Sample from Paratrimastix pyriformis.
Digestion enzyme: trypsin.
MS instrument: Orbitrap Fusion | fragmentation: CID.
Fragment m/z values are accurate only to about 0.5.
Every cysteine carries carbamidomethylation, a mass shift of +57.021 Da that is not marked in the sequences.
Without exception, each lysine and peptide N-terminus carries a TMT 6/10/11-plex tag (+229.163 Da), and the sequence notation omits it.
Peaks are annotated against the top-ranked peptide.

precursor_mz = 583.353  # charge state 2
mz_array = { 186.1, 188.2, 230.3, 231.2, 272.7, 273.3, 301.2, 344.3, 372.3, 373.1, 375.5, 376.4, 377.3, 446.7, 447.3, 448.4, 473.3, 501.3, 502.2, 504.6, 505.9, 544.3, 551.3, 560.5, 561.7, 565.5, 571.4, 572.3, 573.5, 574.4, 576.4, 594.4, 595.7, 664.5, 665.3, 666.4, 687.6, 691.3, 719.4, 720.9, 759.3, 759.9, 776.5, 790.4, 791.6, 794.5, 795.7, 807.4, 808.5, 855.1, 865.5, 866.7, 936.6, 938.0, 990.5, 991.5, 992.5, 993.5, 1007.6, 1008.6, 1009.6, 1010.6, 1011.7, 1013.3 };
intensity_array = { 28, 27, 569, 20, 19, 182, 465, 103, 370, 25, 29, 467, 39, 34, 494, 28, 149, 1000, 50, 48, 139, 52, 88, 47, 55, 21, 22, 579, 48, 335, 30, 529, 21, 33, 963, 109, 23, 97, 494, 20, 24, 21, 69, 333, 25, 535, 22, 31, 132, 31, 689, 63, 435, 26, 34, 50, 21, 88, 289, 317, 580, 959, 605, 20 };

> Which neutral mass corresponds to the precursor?
1164.691 Da, from (m/z − 1.00728) × 2.

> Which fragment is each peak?
273.3 = a1; 301.2 = b1; 344.3 = a2; 372.3 = b2; 373.1 = b2 M+1; 376.4 = y1; 377.3 = y1 M+1; 447.3 = y2; 448.4 = y2 M+1; 473.3 = a3; 501.3 = b3; 502.2 = b3 M+1; 544.3 = a4; 572.3 = b4; 574.4 = prec-H2O^2; 576.4 = y3-H2O; 594.4 = y3; 665.3 = y4; 666.4 = y4 M+1; 691.3 = a5; 719.4 = b5; 776.5 = y5-H2O; 790.4 = b6; 794.5 = y5; 865.5 = y6; 866.7 = y6 M+1

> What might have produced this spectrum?
AAEAFAK (very high, 99%)

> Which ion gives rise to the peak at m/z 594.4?
That peak, m/z 594.4, is y3: the last 3 residues (FAK), charge 1+.